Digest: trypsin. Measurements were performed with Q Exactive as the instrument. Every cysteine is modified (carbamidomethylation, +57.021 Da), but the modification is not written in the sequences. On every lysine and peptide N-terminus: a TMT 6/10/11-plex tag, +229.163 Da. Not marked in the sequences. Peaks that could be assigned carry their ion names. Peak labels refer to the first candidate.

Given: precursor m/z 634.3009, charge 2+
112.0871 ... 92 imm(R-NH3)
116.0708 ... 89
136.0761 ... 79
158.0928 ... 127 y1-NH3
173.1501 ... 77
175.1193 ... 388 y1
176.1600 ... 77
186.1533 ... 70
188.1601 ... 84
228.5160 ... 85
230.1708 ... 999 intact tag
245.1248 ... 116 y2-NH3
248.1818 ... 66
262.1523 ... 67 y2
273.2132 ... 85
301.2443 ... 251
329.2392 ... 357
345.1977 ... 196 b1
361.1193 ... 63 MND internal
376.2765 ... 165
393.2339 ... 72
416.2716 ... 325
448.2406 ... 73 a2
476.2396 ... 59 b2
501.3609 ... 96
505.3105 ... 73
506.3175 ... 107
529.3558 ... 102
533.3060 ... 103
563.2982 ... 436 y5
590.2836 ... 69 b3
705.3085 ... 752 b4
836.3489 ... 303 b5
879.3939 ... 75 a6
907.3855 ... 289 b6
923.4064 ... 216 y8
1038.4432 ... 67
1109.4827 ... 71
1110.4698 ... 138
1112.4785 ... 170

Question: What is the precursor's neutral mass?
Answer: 1266.587 Da; that is (m/z − 1.00728) times 2.

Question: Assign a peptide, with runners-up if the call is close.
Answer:
* DMNDMAVSR: 99%

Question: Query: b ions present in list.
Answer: b1, b2, b3, b4, b5 and b6.